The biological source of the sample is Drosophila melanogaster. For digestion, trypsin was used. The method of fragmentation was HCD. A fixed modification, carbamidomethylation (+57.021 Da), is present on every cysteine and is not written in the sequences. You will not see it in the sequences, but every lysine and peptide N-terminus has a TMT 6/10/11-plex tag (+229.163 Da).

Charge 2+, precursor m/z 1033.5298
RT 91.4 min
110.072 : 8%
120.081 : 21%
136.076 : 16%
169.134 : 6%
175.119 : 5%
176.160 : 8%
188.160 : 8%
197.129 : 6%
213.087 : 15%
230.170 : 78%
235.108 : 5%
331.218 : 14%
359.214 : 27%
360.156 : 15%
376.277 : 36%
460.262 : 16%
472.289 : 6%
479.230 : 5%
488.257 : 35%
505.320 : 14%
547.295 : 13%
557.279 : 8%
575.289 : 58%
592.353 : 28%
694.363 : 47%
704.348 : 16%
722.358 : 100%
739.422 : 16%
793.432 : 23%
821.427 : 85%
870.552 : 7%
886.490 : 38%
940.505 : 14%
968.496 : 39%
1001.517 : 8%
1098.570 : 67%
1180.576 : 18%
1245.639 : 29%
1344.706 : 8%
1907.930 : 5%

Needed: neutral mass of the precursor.
Neutral mass = 2 × (m/z − 1.00728) = 2065.045 Da.

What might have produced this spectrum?
EESFVFPDFFSEK (99%)

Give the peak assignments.
imm(F) = 120.081, internal PD = 213.087, tag ion = 230.170, internal SF = 235.108, a(1) = 331.218, b(1) = 359.214, internal FPD = 360.156, y(1) = 376.277, a(2) = 460.262, b(2) = 488.257, y(2) = 505.320, a(3) = 547.295, b(3)-H2O = 557.279, b(3) = 575.289, y(3) = 592.353, a(4) = 694.363, b(4)-H2O = 704.348, b(4) = 722.358, y(4) = 739.422, a(5) = 793.432, b(5) = 821.427, y(5) = 886.490, a(6) = 940.505, b(6) = 968.496, y(6) = 1001.517, y(7) = 1098.570, b(8) = 1180.576, y(8) = 1245.639, y(9) = 1344.706

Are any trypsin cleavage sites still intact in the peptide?
The peptide contains none.

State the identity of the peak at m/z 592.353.
The signal at m/z 592.353 corresponds to y(3), namely the last 3 residues (SEK), charge 1+.

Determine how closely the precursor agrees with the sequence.
The calculated m/z comes out at 1033.5298, for an error of 0.0 ppm.

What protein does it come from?
Large ribosomal subunit protein uL23m (mRpL23, Q9W021), residues 101 to 113.